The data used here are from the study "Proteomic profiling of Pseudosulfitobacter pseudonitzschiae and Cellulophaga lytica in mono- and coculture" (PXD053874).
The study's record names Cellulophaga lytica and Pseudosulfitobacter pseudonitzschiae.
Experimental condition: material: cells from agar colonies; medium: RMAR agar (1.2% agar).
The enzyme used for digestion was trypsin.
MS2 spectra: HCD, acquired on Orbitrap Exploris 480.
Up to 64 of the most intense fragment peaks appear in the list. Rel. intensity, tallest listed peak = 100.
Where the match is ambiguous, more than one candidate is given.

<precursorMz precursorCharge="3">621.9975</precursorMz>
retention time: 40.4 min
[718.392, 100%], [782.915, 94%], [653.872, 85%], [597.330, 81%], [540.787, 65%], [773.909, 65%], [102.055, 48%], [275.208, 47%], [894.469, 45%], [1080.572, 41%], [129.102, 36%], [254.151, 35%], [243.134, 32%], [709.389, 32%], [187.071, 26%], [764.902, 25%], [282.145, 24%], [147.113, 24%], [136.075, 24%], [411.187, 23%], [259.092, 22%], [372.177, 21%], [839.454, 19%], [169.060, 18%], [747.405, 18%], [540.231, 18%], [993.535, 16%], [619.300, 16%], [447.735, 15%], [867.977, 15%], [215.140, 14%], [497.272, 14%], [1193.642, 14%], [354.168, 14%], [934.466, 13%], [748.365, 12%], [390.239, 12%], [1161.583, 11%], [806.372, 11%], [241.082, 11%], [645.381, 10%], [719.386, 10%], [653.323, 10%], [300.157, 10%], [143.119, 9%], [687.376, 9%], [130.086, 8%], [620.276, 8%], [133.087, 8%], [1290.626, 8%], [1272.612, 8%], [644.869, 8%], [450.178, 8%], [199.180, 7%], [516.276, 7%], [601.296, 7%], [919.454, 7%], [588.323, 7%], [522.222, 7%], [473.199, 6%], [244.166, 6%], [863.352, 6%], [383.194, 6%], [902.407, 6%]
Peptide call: EGLEELLSVFKNDDKK (high, 99%)
Mods: none
Chemical formula: C82H134N20O29
Calculated mass: 1862.9626 Da
Error: +4.3 ppm
Explained intensity: 80%
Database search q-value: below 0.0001
Protein match: 3-deoxy-manno-octulosonate cytidylyltransferase (kdsB, F0RIQ1)
Protein positions: 105-120
Species: Cellulophaga lytica
Order taken from the database: E1-G2, N12-D13
Interpreted peaks: 147.113 [y1]; 275.208 [y2]; 390.239 [y3]; 619.300 [y5]; 747.405 [y6]; 894.469 [y7]; 447.735 [y7++]; 993.535 [y8]; 497.272 [y8++]; 1080.572 [y9]; 540.787 [y9++]; 1193.642 [y10]; 597.330 [y10++]; 653.872 [y11++]; 718.392 [y12++]; 782.915 [y13++]; 839.454 [y14++]; 187.071 [b2]; 300.157 [b3]; 129.102 [y1-H2O]; 130.086 [y1-NH3]; 601.296 [y5-H2O]; 588.323 [y10-H2O++]; 644.869 [y11-H2O++]; 709.389 [y12-H2O++]; 773.909 [y13-H2O++]; 169.060 [b2-H2O]; 282.145 [b3-H2O]; 411.187 [b4-H2O]; 540.231 [b5-H2O]; 102.055 [a1]; 215.140 [internal LE-CO]; 241.082 [internal EE-H2O]; 243.134 [internal LE]; 259.092 [internal EE]; 354.168 [internal LEE-H2O]; 372.177 [internal LEE]; 473.199 [internal KNDD]